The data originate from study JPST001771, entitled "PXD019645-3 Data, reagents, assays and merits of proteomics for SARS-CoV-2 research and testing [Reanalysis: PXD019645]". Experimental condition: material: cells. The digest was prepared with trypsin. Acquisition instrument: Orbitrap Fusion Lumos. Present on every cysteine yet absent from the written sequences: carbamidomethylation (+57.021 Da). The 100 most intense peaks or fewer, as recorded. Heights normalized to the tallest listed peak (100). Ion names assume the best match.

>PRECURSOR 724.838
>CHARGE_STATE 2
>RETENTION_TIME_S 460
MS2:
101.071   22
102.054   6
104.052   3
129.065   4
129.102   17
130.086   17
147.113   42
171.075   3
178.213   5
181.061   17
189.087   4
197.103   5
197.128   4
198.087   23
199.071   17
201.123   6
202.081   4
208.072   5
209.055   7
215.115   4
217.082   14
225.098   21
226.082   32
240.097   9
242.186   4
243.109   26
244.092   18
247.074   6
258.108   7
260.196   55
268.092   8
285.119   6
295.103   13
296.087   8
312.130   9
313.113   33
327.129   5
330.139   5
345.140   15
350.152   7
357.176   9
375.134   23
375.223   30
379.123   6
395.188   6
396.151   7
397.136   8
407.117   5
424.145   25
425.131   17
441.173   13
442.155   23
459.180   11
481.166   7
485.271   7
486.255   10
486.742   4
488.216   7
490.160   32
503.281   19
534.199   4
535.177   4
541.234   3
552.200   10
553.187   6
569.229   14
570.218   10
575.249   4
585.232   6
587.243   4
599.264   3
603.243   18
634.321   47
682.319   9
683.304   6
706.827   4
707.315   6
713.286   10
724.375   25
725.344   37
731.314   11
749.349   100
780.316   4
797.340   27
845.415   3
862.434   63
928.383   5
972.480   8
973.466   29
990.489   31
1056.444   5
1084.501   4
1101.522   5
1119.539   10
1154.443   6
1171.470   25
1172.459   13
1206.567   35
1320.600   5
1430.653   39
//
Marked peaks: 147.113 [y1]; 260.196 [y2]; 375.223 [y3]; 503.281 [y4]; 634.321 [y5]; 749.349 [y6]; 862.434 [y7]; 990.489 [y8]; 1119.539 [y9]; 1206.567 [y10]; 1320.600 [y11]; 243.109 [b2]; 330.139 [b3]; 459.180 [b4]; 587.243 [b5]; 129.102 [y1-H2O]; 130.086 [y1-NH3]; 242.186 [y2-H2O]; 485.271 [y4-H2O]; 486.255 [y4-NH3]; 845.415 [y7-NH3]; 972.480 [y8-H2O]; 973.466 [y8-NH3]; 486.742 [y8-H2O++]; 1101.522 [y9-H2O]; 225.098 [b2-H2O]; 226.082 [b2-NH3]; 312.130 [b3-H2O]; 313.113 [b3-NH3]; 441.173 [b4-H2O]; 442.155 [b4-NH3]; 569.229 [b5-H2O]; 570.218 [b5-NH3]; 682.319 [b6-H2O]; 683.304 [b6-NH3]; 797.340 [b7-H2O]; 928.383 [b8-H2O]; 1056.444 [b9-H2O]; 1171.470 [b10-H2O]; 1172.459 [b10-NH3]; 101.071 [a1]; 215.115 [a2]; 189.087 [int(SE-CO)]; 199.071 [int(SE-H2O)]; 202.081 [int(NS)]; 217.082 [int(SE)]; 240.097 [int(EQ-H2O)]; 244.092 [int(QD)]; 247.074 [int(DM)]; 258.108 [int(EQ)]; 327.129 [int(SEQ-H2O)]; 345.140 [int(SEQ)]; 357.176 [int(QID)]; 375.134 [int(DMQ)]; 488.216 [int(QIDM)]; 490.160 [int(DMQD)]; 102.054 [immonium E]; 104.052 [immonium M]
Leading candidate: QNSEQIDMQDIK
Estimated confidence: very strong, 99%
Explained intensity: 72%
Bond coverage: 11 of 11
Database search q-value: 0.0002
Neutral mass: 1447.661 Da